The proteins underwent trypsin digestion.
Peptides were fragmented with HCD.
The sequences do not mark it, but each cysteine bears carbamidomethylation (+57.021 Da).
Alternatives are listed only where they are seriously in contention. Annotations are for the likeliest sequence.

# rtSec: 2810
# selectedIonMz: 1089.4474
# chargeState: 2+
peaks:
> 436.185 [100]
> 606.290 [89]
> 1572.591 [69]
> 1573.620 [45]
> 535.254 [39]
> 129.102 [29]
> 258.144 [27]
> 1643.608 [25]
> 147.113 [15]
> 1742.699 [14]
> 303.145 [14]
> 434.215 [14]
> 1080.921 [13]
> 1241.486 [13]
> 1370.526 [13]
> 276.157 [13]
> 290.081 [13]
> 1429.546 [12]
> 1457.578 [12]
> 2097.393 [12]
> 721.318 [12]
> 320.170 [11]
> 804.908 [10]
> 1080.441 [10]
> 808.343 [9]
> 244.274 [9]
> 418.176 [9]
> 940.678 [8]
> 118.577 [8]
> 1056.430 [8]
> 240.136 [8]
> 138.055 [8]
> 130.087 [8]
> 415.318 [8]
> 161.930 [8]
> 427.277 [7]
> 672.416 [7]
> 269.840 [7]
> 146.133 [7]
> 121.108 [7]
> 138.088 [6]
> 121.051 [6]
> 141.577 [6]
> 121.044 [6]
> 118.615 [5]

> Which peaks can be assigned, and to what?
y3 = 436.185, y5 = 606.290, b13 = 1572.591, y4 = 535.254, y1-H2O = 129.102, y2-H2O = 258.144, b14 = 1643.608, y1 = 147.113, b15 = 1742.699, b2-NH3 = 303.145, b3 = 434.215, prec-NH3 2+ = 1080.921, b10 = 1241.486, b11 = 1370.526, y2 = 276.157, CE internal = 290.081, y12-NH3 = 1429.546, b12 = 1457.578, y6 = 721.318, b2 = 320.170, prec-H2O 2+ = 1080.441, y7 = 808.343, y3-H2O = 418.176, y1-NH3 = 130.087

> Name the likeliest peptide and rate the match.
YRNPSNCYGEESN(+0.98)AVCEK
How sure: 99%

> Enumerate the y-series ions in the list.
y1, y2, y3, y4, y5, y6 and y7.

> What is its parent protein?
Alpha-2-macroglobulin (A2M, Q7SIH1, Bos taurus), residues 272 to 289.

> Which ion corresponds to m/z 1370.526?
The peak at m/z 1370.526 belongs to b11, i.e. the first 11 residues (YRNPSNCYGEE), charge 1+.